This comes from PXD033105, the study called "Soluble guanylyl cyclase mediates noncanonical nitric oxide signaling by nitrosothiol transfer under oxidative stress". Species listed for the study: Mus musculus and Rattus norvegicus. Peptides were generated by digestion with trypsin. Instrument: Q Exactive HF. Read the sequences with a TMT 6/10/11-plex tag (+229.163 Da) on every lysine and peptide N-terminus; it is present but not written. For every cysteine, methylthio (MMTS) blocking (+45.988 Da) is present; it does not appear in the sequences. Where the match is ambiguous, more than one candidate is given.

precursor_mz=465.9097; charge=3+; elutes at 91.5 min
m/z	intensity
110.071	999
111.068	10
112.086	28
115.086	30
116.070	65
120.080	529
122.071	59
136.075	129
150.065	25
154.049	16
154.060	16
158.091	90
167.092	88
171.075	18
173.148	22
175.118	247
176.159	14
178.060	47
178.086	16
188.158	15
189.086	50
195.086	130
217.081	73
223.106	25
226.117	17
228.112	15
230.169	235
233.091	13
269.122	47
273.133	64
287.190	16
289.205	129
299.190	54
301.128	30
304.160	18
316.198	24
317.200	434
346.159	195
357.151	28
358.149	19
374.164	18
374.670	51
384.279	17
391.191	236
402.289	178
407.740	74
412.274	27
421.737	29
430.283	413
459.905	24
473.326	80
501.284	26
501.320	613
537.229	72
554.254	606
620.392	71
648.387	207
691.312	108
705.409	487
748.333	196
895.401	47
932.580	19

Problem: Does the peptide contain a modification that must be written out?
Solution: No, none.

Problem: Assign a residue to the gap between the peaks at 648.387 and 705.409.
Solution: A gap of 57.022 fits glycine (G), residue mass 57.021.

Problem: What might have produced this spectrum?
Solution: SLAFGHYSER
ID confidence: firm

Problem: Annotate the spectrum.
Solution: immonium H (110.071); immonium R-NH3 (112.086); immonium F (120.080); immonium Y (136.075); y1-NH3 (158.091); int. GH-CO (167.092); y1 (175.118); int. SE-CO (189.086); int. GH (195.086); int. SE (217.081); whole tag (230.169); int. HY-CO (273.133); a1 (289.205); int. HY (301.128); y2 (304.160); b1 (317.200); y5++ (346.159); int. GHY (358.149); y3-NH3 (374.164); y6++ (374.670); y3 (391.191); a2 (402.289); b2-H2O (412.274); b6++ (421.737); b2 (430.283); precursor-H2O+++ (459.905); a3 (473.326); b3 (501.320); y4-NH3 (537.229); y4 (554.254); a4 (620.392); b4 (648.387); y5 (691.312); b5 (705.409); y6 (748.333); y7 (895.401)

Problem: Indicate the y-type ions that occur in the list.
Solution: y1, y2, y3, y4, y5, y6 and y7.

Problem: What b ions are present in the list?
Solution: b1, b2, b3, b4, b5 and b6.

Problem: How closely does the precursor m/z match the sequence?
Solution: m/z (calc) = 465.9121; error = -5.2 ppm.

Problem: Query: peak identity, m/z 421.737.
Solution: m/z 421.737, ion b6++, the first 6 residues (SLAFGH), charge 2+.